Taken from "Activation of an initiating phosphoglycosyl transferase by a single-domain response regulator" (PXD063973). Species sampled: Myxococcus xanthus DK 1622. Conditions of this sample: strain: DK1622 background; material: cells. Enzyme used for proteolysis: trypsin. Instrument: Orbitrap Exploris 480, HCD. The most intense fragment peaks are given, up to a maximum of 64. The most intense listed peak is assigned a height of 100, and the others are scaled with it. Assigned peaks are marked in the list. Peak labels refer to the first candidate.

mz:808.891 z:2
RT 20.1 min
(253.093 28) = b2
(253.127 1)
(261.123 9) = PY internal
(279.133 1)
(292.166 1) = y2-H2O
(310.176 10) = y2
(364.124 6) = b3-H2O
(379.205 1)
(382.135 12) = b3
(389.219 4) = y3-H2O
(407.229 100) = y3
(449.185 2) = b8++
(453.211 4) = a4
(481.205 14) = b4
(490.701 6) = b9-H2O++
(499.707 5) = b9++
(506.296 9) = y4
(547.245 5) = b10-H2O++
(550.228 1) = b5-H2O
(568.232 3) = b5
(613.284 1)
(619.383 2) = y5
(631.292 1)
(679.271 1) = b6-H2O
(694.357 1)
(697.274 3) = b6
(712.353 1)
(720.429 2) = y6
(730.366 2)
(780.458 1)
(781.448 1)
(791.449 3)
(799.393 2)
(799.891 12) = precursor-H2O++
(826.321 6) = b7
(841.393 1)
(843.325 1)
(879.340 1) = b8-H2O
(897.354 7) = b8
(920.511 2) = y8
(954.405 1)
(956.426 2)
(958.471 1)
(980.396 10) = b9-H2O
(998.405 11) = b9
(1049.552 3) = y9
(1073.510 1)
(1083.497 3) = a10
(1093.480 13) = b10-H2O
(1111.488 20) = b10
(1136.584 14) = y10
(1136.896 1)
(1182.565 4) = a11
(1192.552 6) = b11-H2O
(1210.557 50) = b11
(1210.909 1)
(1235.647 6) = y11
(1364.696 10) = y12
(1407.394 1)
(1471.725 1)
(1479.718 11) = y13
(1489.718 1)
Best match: HDEVSEEATLVPYK
Confidence: 0.99
Mods: none
Molecular formula: C71H109N17O26
Calculated mass: 1615.7730 Da
Intensity explained: 93%
Bond coverage: 12 of 13
Order not shown by the fragments: Y13-K14